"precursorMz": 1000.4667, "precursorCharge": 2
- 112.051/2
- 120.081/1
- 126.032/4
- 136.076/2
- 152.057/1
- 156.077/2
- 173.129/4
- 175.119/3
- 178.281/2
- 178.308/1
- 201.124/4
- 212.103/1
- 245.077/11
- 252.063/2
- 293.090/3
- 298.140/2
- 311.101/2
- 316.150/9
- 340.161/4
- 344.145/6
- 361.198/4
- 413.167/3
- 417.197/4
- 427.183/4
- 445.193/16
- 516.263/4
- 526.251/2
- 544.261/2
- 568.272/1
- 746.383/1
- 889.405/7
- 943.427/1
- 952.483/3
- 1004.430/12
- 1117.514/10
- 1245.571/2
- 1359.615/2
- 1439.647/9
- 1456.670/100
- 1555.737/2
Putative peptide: SIDEVPNQLDNNNWWR
Certainty: 0.99
Next best: nothing close
Modifications: none
Precursor mass error: +0.2 ppm
Intensity explained: 88%
Bond coverage: 11 of 15
Protein match: Sulfatase N-terminal domain-containing protein (A0A913Y1R4)
Species: Exaiptasia diaphana
Residues the ladder does not order: S1-I2, N11-W14
Peak assignments:
- 112.051/2 [?]
- 120.081/1 [?]
- 126.032/4 [?]
- 136.076/2 [?]
- 152.057/1 [?]
- 156.077/2 [?]
- 173.129/4 [a2]
- 175.119/3 [y1]
- 178.281/2 [?]
- 178.308/1 [?]
- 201.124/4 [b2]
- 212.103/1 [internal PN]
- 245.077/11 [internal DE]
- 252.063/2 [?]
- 293.090/3 [?]
- 298.140/2 [b3-18]
- 311.101/2 [?]
- 316.150/9 [b3]
- 340.161/4 [internal PNQ]
- 344.145/6 [internal DEV]
- 361.198/4 [y2]
- 413.167/3 [?]
- 417.197/4 [a4]
- 427.183/4 [b4-18]
- 445.193/16 [b4]
- 516.263/4 [a5]
- 526.251/2 [b5-18]
- 544.261/2 [b5]
- 568.272/1 [internal PNQLD]
- 746.383/1 [?]
- 889.405/7 [y6]
- 943.427/1 [?]
- 952.483/3 [?]
- 1004.430/12 [y7]
- 1117.514/10 [y8]
- 1245.571/2 [y9]
- 1359.615/2 [y10]
- 1439.647/9 [y11-17]
- 1456.670/100 [y11]
- 1555.737/2 [y12]

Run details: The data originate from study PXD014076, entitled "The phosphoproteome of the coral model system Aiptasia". Sample species: Exaiptasia diaphana. Sample details: material: whole anemones; extract: TiO2 phosphopeptide enrichment after high pH fractionation. Digest: trypsin. Note that fragments of known charge are reported as if singly charged.